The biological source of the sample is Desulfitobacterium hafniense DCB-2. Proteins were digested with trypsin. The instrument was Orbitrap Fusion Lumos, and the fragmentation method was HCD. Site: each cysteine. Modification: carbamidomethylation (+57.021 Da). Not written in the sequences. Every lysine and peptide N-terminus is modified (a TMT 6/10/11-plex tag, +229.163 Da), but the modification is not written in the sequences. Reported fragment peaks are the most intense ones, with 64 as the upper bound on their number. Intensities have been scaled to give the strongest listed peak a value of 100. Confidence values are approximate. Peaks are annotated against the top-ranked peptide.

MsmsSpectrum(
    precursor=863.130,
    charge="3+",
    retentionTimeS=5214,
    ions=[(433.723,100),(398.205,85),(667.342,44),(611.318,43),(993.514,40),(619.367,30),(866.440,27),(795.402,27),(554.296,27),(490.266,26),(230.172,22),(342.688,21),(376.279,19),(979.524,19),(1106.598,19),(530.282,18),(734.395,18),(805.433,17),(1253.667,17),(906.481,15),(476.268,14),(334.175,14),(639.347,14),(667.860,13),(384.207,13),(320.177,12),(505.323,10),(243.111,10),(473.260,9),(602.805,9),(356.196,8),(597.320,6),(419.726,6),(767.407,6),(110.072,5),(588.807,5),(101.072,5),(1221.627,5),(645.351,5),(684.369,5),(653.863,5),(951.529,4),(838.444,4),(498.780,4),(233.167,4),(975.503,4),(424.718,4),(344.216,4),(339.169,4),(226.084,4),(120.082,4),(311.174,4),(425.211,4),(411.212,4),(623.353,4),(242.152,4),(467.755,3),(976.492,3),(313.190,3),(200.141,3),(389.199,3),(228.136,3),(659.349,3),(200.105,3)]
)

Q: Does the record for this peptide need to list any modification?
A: No.

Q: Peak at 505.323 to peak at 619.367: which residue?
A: The gap amounts to 114.044; the matching residue is asparagine (N) at residue mass 114.043.

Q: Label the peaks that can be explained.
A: 376.279 is y1 +K | 505.323 is y2 +E | 619.367 is y3 +N | 734.395 is y4 +D | 805.433 is y5 +A | 906.481 is y6 +T | 993.514 is y7 +S | 1106.598 is y8 +I | 1253.667 is y9 +F | 344.216 is b1 +N | 473.260 is b2 +E | 530.282 is b3 +G | 667.342 is b4 +H | 334.175 is b4++ | 795.402 is b5 +Q | 398.205 is b5++ | 866.440 is b6 +A | 433.723 is b6++ | 979.524 is b7 +I | 490.266 is b7++ | 554.296 is b8++ +Q | 1221.627 is b9 +N | 611.318 is b9++ | 667.860 is b10++ +I | 975.503 is y7-H2O | 976.492 is y7-NH3 | 389.199 is b5-H2O++ | 424.718 is b6-H2O++ | 425.211 is b6-NH3++ | 602.805 is b9-NH3++ | 659.349 is b10-NH3++ | 639.347 is a4 | 767.407 is a5 | 838.444 is a6 | 951.529 is a7 | 200.105 is int. QA | 200.141 is int. NI-CO | 228.136 is int. NI | 242.152 is int. IQ | 243.111 is int. QN | 313.190 is int. QAI | 356.196 is int. IQN | 101.072 is imm. Q | 110.072 is imm. H | 120.082 is imm. F | 230.172 is cleaved tag

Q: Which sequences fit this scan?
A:
1. NEGHQAIQNIFISTADNEK (high)

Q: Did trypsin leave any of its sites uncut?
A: No site was missed.

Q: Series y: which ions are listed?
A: y1, y2, y3, y4, y5, y6, y7, y8 and y9.

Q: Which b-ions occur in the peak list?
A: b1, b2, b3, b4, b5, b6, b7, b8, b9 and b10.